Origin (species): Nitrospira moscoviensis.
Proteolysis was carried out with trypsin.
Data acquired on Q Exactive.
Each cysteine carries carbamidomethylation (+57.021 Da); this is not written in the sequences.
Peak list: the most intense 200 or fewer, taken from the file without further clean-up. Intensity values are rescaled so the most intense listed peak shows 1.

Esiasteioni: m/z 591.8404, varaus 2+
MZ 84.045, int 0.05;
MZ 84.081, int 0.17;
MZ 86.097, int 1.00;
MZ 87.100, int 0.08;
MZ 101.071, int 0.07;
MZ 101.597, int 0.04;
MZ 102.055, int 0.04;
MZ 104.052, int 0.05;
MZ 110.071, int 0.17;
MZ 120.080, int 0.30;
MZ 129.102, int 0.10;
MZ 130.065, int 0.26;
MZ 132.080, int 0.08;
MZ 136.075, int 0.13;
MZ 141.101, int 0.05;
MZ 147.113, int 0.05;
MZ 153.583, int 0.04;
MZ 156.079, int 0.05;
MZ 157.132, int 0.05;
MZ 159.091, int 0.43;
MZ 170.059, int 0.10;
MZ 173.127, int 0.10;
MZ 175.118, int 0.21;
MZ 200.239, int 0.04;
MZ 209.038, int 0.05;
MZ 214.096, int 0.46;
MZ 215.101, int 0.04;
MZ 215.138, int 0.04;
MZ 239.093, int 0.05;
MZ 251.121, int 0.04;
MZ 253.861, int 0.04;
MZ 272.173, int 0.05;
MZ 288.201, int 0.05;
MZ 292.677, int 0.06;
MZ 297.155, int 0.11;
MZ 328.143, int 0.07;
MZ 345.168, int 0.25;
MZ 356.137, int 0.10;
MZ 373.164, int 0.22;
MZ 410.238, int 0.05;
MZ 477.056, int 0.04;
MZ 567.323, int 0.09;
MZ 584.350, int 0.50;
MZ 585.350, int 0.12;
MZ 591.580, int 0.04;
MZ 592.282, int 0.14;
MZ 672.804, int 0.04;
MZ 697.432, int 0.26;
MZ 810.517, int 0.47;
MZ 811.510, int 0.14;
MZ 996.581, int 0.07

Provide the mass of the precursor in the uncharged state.
Neutral mass: 1181.666 Da; formula: (m/z − 1.00728) × 2.

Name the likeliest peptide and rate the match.
1. WWLLPAQLR (0.99)

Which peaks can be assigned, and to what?
y(1) +R (175.118), y(2) +L (288.201), y(5) +PAQ (584.350), y(5) 2+ (292.677), y(6) +L (697.432), y(7) +L (810.517), y(8) +W (996.581), b(2) +WW (373.164), y(5)-NH3 (567.323), a(2) (345.168), internal-PAQ (297.155), internal-LPAQ (410.238), imm Q-NH3 (84.045), imm L/I (86.097), imm Q (101.071), imm W (159.091), imm L/I isotope (87.100), y(5) isotope (585.350)